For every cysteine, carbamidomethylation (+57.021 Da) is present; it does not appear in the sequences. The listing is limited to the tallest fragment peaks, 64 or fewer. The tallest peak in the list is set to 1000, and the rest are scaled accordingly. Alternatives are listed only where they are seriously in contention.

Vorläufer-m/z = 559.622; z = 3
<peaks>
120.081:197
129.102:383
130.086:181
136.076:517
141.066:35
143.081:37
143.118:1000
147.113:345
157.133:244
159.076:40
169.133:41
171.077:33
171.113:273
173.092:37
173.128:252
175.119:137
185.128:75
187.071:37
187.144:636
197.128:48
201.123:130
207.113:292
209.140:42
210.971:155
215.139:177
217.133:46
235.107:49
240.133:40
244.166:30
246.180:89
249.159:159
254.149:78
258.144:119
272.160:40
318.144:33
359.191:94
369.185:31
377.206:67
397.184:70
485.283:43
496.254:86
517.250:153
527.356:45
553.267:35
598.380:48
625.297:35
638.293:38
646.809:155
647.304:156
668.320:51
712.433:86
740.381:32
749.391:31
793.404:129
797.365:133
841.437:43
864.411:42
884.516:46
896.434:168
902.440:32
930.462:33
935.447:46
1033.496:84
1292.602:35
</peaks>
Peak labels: y1 +K at 147.113, y3 +TE at 377.206, y5 +YQ at 668.320, y6 +E at 797.365, y7 +V at 896.434, y8 +H at 1033.496, y8^2 at 517.250, y11 +STA at 1292.602, y11^2 at 646.809, b2 +GI at 171.113, b3 +T at 272.160, y1-18 at 129.102, y1-17 at 130.086, y2-18 at 258.144, y3-18 at 359.191, y11-17^2 at 638.293, b3-18 at 254.149, a2 at 143.118, a3 at 244.166, int. TA at 173.092, int. IS-28 at 173.128, int. IT-28 at 187.144, int. IT-18 at 197.128, int. IS at 201.123, int. IT at 215.139, int. STAH at 397.184, imm(Y) at 136.076
Possible identities:
1. GITISTAHVEYQTEK (99%)
Elemental formula: C73H117N19O26; Theoretical neutral mass: 1675.8417 Da; Matched intensity: 66%; Cleavages seen: 9 of 14; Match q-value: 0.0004; Observed mass: 1675.844 Da

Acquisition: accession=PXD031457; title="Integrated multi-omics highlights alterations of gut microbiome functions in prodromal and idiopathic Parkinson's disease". The sample: organism: human gut metagenome; material: feces. Proteolysis: trypsin. Source instrument: Q Exactive HF.